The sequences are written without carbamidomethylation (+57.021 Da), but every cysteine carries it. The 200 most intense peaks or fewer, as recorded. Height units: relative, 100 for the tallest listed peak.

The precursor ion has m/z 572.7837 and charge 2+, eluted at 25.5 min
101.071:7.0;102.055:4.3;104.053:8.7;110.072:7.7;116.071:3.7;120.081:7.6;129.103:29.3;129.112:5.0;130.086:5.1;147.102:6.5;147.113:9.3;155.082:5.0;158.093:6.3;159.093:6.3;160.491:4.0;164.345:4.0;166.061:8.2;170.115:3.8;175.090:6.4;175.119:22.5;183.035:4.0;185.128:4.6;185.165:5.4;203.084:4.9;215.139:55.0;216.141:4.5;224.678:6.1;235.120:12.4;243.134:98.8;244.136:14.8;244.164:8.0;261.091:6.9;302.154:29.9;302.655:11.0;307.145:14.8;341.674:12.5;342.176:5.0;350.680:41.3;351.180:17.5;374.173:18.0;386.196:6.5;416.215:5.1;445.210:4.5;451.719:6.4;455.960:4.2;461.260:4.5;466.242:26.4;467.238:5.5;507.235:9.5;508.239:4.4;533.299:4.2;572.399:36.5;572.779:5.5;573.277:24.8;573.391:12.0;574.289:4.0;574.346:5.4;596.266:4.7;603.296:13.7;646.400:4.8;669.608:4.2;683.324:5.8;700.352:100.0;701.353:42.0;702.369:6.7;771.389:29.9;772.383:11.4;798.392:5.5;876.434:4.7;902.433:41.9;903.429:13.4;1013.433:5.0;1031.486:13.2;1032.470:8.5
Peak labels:
ion	m/z
y1+ +R	175.119
y4+ +GSF	466.242
y5+ +H	603.296
y5++	302.154
y6+ +P	700.352
y6++	350.680
y7+ +A	771.389
y7++	386.196
y8+ +M	902.433
y8++	451.719
y9+ +E	1031.486
b2+ +IE	243.134
b3+ +M	374.173
b4+ +A	445.210
y1-NH3+	158.093
y6-NH3+	683.324
y6-H2O++	341.674
y9-H2O++	507.235
a2+	215.139
prec++	572.779
internal MA-CO	175.090
internal MA	203.084
internal PH	235.120
internal EM	261.091
E immonium	102.055
M immonium	104.053
H immonium	110.072
F immonium	120.081
a2+ iso1	216.141
b2+ iso1	244.136
y5++ iso1	302.655
y6-H2O++ iso1	342.176
y6++ iso1	351.180
y6+ iso1	701.353
y8+ iso1	903.429
Peptide call: IEMAPHGSFR (99%)
Monoisotopic mass: 1143.5495 Da
Explained intensity: 70%
Protein's organism: Chlamydomonas reinhardtii

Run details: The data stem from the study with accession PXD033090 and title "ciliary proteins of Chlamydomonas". The biological source of the sample is Chlamydomonas reinhardtii. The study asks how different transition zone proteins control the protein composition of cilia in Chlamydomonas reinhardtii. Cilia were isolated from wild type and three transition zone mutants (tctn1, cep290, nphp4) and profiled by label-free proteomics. The sample: strain: 21gr (CC-1690, mt+); genotype: wild type; material: cilia. The digestion used trypsin. Acquisition: HCD on Q Exactive HF.